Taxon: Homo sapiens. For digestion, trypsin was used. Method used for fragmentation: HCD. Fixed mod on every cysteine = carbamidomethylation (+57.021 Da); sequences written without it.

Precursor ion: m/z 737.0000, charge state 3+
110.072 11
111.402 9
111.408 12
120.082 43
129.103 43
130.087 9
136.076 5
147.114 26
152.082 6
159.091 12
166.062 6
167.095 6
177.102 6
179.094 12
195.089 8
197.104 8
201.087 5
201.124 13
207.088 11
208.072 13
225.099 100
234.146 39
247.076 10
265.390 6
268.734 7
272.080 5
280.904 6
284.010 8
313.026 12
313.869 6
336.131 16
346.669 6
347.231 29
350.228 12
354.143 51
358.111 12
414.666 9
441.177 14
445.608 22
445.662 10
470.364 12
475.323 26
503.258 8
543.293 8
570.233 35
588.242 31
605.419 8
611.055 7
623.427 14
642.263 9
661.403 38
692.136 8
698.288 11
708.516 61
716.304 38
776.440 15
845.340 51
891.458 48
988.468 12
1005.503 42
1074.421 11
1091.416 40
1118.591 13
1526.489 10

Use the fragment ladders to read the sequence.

Converting the precursor at m/z 737.0000 (3+) to neutral mass gives 2207.978 Da.

y series, read from the C-terminus, beginning at water plus a proton (19.018):
y1 147.114: +128.096 = K
y2 234.146: +87.032 = S
y3 347.231: +113.085 = L/I
y4 475.323: +128.092 = K
y5 661.403: +186.080 = W
y6 776.440: +115.037 = D
y7 891.458: +115.018 = D
y8 1005.503: +114.045 = N
y9 1118.591: +113.088 = L/I
Last y ion to whole peptide (MH+): 1090.39 = a gap, left open

b series, reading in from the N-terminus, initial value a proton (1.007):
b2 225.099: +224.092 = perhaps H + S (order unknown)
b3 354.143: +129.044 = E
b4 441.177: +87.034 = S
b5 588.242: +147.065 = F
b6 716.304: +128.062 = Q
b7 845.340: +129.036 = E
b9 1091.416: +246.076 = perhaps D + M (order unknown)

Together the steps give [224.092 Da]ESFQE[246.076 Da]LNDDWKLSK, with each open stretch written as its mass. Mass does not tell L from I, so L stands for either.

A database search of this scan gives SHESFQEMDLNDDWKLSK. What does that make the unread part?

224.092 = SH (calculated 224.091)
246.076 = MD (calculated 246.067)
The whole peptide comes to 2207.979 Da, against 2207.978 measured.

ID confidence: 0.99
Peak identities:
147.114 → y1
234.146 → y2
347.231 → y3
475.323 → y4
661.403 → y5
776.440 → y6
891.458 → y7
1005.503 → y8
503.258 → y8²⁺
1118.591 → y9
225.099 → b2
354.143 → b3
441.177 → b4
588.242 → b5
716.304 → b6
845.340 → b7
1091.416 → b9
129.103 → y1-H2O
130.087 → y1-NH3
988.468 → y8-NH3
207.088 → b2-H2O
336.131 → b3-H2O
570.233 → b5-H2O
698.288 → b6-H2O
414.666 → b7-NH3²⁺
197.104 → a2
201.124 → internal LS
247.076 → internal MD
543.293 → internal DWKL
110.072 → imm(H)
120.082 → imm(F)
159.091 → imm(W)